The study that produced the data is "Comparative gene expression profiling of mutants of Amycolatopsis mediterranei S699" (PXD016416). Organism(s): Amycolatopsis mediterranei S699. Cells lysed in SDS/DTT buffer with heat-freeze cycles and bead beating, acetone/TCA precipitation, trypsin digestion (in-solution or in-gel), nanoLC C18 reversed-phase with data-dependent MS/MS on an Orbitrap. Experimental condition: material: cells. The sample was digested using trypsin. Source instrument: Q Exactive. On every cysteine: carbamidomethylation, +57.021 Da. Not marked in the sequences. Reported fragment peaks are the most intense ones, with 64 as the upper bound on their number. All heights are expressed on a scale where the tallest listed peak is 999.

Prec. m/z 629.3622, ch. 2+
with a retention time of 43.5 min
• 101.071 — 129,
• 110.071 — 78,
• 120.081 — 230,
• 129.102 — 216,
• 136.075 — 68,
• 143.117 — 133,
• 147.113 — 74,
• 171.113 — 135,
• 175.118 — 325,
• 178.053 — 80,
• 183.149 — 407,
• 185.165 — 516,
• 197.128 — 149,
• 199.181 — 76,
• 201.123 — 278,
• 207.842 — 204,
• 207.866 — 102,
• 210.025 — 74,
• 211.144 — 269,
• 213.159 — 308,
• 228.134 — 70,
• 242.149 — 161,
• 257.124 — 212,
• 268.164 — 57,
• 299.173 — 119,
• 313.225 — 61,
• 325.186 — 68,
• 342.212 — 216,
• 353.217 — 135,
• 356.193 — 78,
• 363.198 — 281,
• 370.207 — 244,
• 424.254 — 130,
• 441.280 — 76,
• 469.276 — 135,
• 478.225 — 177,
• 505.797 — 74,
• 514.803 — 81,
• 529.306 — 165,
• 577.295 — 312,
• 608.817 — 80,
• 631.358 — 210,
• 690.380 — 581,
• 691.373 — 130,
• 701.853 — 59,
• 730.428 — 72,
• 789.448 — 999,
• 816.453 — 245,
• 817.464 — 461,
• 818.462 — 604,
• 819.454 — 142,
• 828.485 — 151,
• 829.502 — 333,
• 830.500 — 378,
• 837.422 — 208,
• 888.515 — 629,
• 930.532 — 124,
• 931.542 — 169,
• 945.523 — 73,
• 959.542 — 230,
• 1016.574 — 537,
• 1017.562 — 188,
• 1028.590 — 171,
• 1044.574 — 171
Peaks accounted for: 175.118 -> y1, 363.198 -> y3, 478.225 -> y4, 577.295 -> y5, 690.380 -> y6, 789.448 -> y7, 888.515 -> y8, 959.542 -> y9, 1016.574 -> y10, 242.149 -> b3, 299.173 -> b4, 370.207 -> b5, 469.276 -> b6, 101.071 -> a2, 342.212 -> a5, 441.280 -> a6, 228.134 -> GAV internal
ID: GALGAVVLVDTSR 99%
Modifications: none
Formula: C54H96N16O18
Calculated monoisotopic mass: 1256.7089 Da
Intensity explained: 38%
Protein: ATP/GTP-binding protein (RAM_26835, A0A9R0UAH5)
Protein positions: 104-116
Measured neutral mass: 1256.710 Da
Residues whose order the peaks leave open: G1-L3, T11-S12